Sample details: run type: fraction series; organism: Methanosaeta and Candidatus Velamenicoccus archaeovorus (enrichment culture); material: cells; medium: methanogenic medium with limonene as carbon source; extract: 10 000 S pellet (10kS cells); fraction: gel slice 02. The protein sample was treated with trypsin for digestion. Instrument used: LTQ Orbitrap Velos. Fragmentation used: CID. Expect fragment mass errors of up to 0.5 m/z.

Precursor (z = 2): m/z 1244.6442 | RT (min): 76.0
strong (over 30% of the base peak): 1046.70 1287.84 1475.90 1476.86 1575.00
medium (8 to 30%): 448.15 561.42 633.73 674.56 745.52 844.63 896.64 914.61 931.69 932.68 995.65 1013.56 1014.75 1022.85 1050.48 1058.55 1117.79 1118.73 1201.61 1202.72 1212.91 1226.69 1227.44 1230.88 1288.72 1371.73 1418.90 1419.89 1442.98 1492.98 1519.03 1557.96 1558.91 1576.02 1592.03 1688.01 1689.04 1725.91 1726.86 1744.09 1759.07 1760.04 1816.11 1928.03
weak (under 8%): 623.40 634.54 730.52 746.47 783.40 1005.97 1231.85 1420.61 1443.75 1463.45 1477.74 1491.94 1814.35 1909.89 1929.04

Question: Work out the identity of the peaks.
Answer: 561.42 = y5, 674.56 = y6, 745.52 = y7, 844.63 = y8, 931.69 = y9, 1046.70 = y10, 1117.79 = y11, 1230.88 = y12, 1287.84 = y13, 1418.90 = y14, 1475.90 = y15, 1575.00 = y16, 1688.01 = y17, 1759.07 = y18, 1014.75 = y21^2, 1050.48 = y22^2, 730.52 = b7, 914.61 = b9, 1013.56 = b10, 1201.61 = b12, 1371.73 = b14, 1442.98 = b15, 1744.09 = b18, 1928.03 = b20, 783.40 = b8-H2O, 896.64 = b9-H2O, 995.65 = b10-H2O, 1725.91 = b18-H2O, 1557.96 = b16 or y16-NH3, 746.47 = y7 13C, 932.68 = y9 13C, 1118.73 = y11 13C, 1202.72 = b12 13C, 1231.85 = y12 13C, 1288.72 = y13 13C, 1419.89 = y14 13C, 1476.86 = y15 13C, 1576.02 = y16 13C, 1689.04 = y17 13C, 1726.86 = b18-H2O 13C, 1760.04 = y18 13C, 1929.04 = b20 13C

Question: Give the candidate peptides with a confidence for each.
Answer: EM(ox)LAPTAAIVGMGLADSVALITDGR - 99%

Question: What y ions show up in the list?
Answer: y5, y6, y7, y8, y9, y10, y11, y12, y13, y14, y15, y16, y17, y18, y21 and y22.

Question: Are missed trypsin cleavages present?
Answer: It has none.

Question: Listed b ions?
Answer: b7, b9, b10, b12, b14, b15, b18 and b20.